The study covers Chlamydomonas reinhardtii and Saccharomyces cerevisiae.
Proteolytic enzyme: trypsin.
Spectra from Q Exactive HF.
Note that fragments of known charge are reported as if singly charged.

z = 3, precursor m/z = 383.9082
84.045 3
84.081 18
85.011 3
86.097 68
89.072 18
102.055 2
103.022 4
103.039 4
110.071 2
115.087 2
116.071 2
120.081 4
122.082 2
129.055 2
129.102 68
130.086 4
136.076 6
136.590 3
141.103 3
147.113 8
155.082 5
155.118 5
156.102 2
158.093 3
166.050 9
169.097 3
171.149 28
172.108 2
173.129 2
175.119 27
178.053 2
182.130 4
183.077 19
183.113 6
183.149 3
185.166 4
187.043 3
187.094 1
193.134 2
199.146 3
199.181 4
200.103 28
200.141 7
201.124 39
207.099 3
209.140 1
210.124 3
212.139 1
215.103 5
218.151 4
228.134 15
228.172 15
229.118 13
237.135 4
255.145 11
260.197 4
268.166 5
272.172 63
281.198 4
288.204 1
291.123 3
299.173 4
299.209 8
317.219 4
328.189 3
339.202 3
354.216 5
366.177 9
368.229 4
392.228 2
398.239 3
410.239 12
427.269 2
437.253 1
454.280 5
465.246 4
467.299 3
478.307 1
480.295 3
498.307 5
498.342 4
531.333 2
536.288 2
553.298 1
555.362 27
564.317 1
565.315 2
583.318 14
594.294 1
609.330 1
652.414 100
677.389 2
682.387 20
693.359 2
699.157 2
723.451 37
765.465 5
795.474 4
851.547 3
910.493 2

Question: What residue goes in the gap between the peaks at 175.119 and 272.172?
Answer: With a residue mass of 97.053, proline (P) matches the gap of 97.053.

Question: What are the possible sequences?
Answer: AQVKAPGILPR - 0.99

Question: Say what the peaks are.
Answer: 652.41 y6; 86.10 L/I immonium; 272.17 y2; 723.45 y7; 200.10 b2; 175.12 y1; 555.36 y5; 183.08 b2-NH3; 84.08 K-NH3 immonium; 228.13 internal QV; 228.17 internal VK; 410.24 b4-NH3; 255.15 y2-NH3; 299.21 internal VKA; 200.14 internal KA; 268.17 internal PGI; 155.08 internal PG; 354.22 internal KAPG; 765.47 b8; 498.31 b5; 299.17 b3; 498.34 y4; 368.23 y3-NH3; 467.30 y9-NH3++; 84.05 Q-NH3 immonium; 851.55 y8; 141.10 internal AP-CO; 158.09 y1-NH3; 339.20 internal APGI; 480.30 b5-H2O; 169.10 internal AP; 136.59 y2++; 172.11 a2; 427.27 b4; 531.33 y10-NH3++; 193.13 y3++; 478.31 internal PGILP

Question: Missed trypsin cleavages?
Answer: Yes; the enzyme missed 1, after K4.

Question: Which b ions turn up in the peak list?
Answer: b2, b3, b4, b5 and b8.